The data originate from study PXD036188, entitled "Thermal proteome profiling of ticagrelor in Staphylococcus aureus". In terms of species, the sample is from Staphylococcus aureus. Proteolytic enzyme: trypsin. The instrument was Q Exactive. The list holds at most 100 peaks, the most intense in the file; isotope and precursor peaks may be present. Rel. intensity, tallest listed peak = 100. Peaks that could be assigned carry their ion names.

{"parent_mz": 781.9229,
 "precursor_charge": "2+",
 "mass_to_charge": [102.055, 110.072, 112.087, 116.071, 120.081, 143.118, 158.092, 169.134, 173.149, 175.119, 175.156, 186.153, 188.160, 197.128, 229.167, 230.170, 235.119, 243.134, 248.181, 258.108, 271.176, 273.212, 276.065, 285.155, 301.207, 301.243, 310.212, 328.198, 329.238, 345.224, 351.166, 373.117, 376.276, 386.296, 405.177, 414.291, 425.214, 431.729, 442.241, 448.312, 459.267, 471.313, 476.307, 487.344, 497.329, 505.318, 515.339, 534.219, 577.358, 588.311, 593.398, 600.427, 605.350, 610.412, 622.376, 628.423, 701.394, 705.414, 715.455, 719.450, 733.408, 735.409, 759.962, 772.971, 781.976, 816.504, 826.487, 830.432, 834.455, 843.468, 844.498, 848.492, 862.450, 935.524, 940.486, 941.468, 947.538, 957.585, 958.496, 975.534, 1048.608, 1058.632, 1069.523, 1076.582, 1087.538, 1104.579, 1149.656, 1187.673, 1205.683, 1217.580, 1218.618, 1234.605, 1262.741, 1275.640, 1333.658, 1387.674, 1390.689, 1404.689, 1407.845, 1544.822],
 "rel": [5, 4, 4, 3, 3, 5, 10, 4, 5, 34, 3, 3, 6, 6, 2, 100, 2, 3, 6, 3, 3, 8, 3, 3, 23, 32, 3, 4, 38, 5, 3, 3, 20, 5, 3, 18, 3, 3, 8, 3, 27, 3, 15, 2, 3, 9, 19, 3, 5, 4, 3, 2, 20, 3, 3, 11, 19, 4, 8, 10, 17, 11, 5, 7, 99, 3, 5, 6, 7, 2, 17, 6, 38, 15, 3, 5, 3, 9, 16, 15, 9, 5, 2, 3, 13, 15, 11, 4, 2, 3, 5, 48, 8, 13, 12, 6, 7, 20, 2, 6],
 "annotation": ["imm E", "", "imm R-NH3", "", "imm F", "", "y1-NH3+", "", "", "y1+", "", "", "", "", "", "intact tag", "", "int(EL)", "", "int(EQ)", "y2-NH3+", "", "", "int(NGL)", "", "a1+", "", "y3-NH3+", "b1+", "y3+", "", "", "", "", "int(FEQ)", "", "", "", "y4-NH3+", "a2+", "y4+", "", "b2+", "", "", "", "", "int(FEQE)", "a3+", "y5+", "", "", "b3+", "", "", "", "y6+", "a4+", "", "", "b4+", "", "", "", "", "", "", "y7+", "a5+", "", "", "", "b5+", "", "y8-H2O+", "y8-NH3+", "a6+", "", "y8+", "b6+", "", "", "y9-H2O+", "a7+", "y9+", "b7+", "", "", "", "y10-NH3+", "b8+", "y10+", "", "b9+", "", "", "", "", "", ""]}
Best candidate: (+229.16)-VFEQELENGLR
Reliability: secure
Competing matches: nothing close
Modifications: a TMT 6/10/11-plex tag on the N-terminus; Elemental formula: C66[13C]4H112N17[15N]O22; Precursor error: +0.6 ppm; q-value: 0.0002; Precursor neutral mass: 1561.831 Da; Order not fixed by the main ion series: none